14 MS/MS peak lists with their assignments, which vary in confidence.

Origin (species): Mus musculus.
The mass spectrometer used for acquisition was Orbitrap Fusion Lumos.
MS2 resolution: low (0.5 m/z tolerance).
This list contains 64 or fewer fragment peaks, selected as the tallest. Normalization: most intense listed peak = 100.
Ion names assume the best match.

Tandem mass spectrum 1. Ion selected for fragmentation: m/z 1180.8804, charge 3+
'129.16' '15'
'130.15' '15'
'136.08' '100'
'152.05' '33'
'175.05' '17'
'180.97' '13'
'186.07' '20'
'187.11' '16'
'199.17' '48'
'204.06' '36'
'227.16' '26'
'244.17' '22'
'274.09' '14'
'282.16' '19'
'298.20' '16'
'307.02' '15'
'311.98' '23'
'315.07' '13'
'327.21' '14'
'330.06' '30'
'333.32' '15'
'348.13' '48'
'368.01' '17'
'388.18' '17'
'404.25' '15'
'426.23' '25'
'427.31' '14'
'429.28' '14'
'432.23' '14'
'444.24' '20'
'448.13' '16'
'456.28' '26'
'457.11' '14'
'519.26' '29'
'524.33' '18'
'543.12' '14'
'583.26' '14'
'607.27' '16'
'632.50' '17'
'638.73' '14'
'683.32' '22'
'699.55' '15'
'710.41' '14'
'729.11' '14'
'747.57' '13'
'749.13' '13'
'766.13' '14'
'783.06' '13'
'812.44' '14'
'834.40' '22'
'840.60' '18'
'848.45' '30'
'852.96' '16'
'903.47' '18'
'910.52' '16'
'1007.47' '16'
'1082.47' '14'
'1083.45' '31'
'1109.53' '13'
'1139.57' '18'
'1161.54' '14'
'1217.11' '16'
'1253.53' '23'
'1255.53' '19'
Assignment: no peptide assigned

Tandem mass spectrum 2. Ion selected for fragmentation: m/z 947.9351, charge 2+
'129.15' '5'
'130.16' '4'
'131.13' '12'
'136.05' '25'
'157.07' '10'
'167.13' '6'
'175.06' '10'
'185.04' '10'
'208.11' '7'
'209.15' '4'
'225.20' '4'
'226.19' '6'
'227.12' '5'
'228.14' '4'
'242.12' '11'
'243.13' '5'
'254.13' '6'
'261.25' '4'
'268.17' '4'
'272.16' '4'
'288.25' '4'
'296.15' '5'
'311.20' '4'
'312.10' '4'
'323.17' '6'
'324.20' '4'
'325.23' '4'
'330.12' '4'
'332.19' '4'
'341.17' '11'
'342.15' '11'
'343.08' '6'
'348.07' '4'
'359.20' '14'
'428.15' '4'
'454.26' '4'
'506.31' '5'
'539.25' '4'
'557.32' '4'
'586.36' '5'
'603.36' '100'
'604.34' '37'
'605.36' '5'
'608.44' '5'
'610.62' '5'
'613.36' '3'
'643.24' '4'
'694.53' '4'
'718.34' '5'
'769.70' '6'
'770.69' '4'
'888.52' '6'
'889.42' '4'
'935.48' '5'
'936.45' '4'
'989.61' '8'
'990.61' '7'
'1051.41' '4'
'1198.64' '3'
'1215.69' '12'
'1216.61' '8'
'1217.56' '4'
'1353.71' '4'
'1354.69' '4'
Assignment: unassigned

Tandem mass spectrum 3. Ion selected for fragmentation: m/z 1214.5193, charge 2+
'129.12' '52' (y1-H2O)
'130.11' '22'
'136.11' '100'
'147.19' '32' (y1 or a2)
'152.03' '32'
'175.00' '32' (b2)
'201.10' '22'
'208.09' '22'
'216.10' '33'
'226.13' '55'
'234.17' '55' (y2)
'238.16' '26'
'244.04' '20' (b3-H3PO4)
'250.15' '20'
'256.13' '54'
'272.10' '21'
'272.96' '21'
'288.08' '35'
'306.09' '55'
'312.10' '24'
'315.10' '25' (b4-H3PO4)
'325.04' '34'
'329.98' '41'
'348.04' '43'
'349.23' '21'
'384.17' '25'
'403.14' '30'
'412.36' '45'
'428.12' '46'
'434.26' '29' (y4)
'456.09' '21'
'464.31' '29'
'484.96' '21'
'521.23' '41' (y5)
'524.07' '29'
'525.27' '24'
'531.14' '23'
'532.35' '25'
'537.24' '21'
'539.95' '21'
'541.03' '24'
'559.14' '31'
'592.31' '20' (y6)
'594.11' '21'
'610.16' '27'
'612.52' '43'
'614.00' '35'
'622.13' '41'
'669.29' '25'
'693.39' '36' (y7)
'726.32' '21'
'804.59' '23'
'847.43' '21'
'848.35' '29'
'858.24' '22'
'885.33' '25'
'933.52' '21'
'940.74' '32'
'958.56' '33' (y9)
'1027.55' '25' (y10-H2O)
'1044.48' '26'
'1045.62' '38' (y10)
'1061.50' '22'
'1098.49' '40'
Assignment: SSS[Phospho]ADFGTFSTSQSHQTASTVSK, probability 0.40 / S[Phospho]SSADFGTFSTSQSHQTASTVSK, probability 0.35 / SS[Phospho]SADFGTFSTSQSHQTASTVSK, probability 0.05
The site of the modification is ambiguous.

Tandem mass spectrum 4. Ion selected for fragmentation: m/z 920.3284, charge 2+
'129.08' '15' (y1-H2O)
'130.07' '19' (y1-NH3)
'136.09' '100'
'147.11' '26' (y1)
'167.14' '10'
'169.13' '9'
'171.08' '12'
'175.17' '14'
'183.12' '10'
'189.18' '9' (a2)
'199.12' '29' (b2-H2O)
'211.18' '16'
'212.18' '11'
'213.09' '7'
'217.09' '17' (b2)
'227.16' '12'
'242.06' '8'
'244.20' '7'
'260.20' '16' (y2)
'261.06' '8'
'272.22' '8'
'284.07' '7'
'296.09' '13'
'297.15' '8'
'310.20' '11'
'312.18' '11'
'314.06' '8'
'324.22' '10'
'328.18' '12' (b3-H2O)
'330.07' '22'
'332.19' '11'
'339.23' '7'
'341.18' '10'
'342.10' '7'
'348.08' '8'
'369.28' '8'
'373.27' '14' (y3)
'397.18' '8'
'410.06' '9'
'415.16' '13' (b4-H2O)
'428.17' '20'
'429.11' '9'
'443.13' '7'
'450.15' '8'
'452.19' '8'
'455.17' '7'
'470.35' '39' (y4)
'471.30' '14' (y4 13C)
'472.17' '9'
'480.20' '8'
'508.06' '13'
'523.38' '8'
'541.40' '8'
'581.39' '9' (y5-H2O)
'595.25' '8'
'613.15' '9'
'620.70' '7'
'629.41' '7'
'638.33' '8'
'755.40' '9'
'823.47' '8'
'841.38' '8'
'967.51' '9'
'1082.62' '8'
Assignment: ESESEDS[Phospho]S[Phospho]DDEPLIK, probability 0.35 / ESES[Phospho]EDSS[Phospho]DDEPLIK, probability 0.25 / ESES[Phospho]EDS[Phospho]SDDEPLIK, probability 0.15 / ES[Phospho]ESEDSS[Phospho]DDEPLIK, probability 0.10
The site of the modification is ambiguous.

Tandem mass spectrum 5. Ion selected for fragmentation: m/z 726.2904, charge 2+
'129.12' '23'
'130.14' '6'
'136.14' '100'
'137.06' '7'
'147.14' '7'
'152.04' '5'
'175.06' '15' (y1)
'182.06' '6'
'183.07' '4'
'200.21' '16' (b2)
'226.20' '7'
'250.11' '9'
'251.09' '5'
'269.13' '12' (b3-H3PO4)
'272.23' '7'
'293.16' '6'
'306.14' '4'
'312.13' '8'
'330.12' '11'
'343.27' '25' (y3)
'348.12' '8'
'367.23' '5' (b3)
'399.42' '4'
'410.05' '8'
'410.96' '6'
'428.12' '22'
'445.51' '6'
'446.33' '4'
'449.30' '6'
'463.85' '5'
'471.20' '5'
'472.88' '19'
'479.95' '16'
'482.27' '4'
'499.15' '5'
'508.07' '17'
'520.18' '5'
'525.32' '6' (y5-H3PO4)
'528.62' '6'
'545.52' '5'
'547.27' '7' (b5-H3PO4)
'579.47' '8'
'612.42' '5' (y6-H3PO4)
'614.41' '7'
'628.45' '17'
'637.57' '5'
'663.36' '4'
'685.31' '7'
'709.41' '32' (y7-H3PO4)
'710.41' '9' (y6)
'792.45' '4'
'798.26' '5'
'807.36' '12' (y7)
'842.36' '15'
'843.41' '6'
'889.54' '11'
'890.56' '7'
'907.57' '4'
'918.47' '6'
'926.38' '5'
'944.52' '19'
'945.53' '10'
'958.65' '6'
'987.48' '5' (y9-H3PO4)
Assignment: AKS[Phospho]PT[Phospho]PSLS[Phospho]PAR, probability 0.95

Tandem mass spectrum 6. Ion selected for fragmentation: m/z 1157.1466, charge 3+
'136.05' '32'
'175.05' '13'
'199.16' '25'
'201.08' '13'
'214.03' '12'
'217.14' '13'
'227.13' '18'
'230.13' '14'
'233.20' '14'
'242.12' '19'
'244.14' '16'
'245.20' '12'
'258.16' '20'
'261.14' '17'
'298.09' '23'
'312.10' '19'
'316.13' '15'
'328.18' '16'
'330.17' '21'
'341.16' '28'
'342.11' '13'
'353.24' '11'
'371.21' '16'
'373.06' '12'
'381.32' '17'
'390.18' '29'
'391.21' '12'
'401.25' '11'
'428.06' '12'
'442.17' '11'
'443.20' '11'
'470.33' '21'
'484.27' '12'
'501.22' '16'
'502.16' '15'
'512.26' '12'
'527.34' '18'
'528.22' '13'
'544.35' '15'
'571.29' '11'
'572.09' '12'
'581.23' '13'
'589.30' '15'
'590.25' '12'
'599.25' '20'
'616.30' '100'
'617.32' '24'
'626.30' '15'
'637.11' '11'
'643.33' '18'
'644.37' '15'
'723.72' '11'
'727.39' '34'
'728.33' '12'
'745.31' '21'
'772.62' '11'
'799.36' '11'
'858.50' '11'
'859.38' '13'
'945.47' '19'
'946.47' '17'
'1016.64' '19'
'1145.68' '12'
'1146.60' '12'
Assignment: no peptide assigned

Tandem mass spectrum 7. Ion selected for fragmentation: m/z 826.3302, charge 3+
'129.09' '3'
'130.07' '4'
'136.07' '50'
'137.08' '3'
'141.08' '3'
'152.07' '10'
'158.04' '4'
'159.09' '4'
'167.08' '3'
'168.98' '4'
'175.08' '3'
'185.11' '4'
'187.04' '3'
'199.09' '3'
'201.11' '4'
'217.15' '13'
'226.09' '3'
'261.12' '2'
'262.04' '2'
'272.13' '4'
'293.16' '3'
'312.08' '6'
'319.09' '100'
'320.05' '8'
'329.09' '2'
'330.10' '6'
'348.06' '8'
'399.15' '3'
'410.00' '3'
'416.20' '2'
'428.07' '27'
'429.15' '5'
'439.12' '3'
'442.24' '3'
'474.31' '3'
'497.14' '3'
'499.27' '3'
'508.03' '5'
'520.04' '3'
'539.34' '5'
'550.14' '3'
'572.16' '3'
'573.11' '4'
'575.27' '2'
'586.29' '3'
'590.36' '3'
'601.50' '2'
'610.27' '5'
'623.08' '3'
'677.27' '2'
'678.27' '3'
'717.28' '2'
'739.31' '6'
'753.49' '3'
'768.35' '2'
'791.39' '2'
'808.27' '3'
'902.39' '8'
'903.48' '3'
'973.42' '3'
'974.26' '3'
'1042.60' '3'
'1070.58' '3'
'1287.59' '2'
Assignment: no peptide assigned

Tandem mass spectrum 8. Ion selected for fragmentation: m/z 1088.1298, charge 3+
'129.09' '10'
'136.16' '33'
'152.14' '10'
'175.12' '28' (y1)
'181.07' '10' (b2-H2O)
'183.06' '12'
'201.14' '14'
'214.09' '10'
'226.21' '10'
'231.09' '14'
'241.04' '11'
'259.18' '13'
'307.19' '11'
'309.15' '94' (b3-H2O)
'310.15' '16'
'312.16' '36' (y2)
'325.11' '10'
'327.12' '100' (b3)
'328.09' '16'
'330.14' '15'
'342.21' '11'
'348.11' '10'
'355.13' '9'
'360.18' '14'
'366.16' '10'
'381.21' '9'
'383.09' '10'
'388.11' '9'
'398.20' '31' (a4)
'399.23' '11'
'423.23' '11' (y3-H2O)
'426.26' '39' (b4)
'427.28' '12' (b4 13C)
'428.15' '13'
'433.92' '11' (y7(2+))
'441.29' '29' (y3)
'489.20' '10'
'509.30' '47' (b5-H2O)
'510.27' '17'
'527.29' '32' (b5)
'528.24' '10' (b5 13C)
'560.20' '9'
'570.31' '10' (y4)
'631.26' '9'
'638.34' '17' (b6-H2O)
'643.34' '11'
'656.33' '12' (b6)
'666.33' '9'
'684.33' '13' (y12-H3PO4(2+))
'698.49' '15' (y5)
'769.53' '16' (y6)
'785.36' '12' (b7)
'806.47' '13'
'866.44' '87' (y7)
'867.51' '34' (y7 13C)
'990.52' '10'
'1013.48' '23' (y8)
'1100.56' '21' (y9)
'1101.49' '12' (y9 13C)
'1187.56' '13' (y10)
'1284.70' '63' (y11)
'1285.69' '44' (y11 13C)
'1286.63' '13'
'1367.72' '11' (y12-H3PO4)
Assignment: [Gln->pyro-Glu]-QSQVTEEEAAAAQTEGPST[Phospho]PSSFPAQEEHR, probability 0.95

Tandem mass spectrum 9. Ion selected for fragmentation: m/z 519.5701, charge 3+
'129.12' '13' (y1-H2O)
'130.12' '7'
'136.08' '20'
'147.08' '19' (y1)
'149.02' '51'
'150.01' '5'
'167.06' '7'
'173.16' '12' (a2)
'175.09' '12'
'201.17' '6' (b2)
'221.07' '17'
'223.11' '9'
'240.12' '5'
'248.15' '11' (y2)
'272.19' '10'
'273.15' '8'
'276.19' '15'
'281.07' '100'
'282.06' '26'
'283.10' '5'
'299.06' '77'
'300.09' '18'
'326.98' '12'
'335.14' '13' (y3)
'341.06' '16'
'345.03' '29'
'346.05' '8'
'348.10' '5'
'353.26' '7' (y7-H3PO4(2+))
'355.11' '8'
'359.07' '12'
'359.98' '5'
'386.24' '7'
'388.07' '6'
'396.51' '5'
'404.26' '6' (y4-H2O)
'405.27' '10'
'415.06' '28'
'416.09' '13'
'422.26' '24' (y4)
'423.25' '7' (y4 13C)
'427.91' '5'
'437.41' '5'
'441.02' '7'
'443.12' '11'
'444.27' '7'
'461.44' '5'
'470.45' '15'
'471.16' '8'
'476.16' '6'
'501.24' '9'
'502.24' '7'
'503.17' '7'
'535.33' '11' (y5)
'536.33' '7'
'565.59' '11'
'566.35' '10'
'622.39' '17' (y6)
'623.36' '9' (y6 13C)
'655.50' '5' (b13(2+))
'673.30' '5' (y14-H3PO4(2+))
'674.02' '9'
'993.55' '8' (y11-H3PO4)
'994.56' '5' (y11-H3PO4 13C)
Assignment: ISQHGGSST[Phospho]SLSSTK, probability 0.50 / ISQHGGSS[Phospho]TSLSSTK, probability 0.35 / ISQHGGS[Phospho]STSLSSTK, probability 0.10
The site of the modification is ambiguous.

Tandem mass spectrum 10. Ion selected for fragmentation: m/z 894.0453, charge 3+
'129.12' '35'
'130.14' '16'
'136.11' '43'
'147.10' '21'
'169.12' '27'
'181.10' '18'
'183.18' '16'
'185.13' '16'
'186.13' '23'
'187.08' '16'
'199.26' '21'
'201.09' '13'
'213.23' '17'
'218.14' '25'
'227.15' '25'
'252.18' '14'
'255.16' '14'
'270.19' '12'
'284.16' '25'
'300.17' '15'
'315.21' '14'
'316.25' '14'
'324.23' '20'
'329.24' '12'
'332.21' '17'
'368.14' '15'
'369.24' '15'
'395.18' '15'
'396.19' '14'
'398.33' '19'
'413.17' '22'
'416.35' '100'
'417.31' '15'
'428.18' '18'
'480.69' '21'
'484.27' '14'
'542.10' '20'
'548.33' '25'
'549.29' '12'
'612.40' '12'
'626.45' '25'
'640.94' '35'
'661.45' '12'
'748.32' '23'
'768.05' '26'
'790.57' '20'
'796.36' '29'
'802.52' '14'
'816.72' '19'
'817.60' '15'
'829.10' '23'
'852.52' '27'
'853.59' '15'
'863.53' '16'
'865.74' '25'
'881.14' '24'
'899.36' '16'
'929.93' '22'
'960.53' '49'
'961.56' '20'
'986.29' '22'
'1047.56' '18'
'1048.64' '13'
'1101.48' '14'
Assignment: unidentified

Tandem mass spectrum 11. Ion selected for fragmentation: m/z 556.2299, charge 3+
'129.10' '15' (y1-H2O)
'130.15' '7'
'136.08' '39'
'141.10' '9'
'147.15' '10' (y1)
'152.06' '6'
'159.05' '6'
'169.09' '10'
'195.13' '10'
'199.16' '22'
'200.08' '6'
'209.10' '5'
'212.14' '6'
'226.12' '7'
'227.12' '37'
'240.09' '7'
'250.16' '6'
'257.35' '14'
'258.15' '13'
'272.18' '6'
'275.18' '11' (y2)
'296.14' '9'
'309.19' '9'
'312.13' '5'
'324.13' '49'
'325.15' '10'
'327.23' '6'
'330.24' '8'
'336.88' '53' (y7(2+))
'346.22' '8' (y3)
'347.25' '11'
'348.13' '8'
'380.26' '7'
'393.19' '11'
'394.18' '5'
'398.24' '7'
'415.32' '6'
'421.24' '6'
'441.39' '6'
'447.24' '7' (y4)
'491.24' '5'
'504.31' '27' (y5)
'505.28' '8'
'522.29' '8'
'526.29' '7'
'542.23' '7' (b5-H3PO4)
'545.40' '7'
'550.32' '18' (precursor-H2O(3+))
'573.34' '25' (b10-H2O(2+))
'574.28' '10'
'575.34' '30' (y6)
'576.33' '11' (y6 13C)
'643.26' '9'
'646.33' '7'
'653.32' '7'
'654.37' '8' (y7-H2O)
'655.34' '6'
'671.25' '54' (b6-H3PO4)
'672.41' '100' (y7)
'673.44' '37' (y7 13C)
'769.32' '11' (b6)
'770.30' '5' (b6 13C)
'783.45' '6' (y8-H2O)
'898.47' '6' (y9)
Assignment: T[Phospho]PS[Phospho]PPEPEPAGTAQK, probability 0.99

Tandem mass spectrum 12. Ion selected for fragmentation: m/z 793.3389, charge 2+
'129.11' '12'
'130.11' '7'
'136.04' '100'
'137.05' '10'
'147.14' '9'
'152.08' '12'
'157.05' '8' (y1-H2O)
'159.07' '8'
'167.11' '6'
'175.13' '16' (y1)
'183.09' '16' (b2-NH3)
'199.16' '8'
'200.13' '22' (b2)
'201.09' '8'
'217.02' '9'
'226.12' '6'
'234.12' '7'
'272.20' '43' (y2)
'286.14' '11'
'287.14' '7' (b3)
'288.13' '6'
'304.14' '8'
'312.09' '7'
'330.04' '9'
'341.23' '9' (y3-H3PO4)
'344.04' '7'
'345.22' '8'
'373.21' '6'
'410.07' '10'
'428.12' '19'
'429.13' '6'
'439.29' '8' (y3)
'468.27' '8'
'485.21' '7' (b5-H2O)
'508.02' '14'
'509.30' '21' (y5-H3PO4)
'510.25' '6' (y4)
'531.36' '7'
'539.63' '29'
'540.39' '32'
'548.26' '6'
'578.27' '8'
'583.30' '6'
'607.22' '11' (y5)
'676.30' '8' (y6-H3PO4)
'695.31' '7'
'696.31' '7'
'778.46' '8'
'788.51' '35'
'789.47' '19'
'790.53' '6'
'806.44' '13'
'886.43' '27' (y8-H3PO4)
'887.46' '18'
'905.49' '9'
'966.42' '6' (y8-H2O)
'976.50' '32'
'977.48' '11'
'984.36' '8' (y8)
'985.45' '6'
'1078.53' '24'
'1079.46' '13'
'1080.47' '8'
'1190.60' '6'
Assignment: AQSSEVPLS[Phospho]PAS[Phospho]PR, probability 0.98

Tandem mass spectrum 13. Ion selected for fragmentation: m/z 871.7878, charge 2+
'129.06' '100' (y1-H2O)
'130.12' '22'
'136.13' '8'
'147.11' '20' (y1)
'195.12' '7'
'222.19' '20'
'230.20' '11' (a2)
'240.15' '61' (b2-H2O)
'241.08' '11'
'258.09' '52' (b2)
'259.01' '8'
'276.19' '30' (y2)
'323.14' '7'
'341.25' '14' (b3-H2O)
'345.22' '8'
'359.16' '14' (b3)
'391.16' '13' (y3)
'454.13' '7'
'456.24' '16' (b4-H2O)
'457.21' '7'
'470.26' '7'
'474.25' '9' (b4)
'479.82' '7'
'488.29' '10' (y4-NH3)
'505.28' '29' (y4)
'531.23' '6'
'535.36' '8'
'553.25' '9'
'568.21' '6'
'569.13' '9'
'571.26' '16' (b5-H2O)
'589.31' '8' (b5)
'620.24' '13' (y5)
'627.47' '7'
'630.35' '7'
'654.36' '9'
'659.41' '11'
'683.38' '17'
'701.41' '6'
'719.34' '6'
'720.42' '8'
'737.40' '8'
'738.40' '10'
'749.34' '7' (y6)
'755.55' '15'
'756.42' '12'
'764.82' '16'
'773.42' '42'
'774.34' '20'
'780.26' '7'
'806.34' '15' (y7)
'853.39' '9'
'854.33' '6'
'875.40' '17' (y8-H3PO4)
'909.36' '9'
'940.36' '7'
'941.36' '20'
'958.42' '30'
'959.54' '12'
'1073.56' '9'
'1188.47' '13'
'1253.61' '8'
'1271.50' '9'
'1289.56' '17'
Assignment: EKTDDT[Phospho]S[Phospho]GEDNDEK, probability 0.99

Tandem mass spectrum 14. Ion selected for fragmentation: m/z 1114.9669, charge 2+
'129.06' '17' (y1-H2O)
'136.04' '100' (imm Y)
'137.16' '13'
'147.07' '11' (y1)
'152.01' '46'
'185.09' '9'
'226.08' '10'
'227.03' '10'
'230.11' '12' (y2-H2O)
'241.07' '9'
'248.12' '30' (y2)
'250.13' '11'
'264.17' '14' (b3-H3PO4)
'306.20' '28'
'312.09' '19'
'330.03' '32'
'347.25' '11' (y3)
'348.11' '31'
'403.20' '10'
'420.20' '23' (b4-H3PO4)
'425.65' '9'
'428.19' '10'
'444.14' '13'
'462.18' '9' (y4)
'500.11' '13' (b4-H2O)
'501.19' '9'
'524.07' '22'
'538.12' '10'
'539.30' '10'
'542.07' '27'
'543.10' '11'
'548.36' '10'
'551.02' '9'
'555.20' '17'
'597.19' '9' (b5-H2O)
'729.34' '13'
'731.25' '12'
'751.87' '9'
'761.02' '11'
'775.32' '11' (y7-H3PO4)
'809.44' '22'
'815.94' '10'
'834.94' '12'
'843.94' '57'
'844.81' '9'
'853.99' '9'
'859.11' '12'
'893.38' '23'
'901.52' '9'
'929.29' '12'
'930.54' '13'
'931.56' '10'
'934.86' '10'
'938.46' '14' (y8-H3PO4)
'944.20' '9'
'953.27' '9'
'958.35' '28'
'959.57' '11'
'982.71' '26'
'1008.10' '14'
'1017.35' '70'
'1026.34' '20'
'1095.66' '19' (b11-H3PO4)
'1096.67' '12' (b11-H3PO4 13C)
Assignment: S[Phospho]PPRPSPGSLHYS[Phospho]DEDVTK, probability 0.90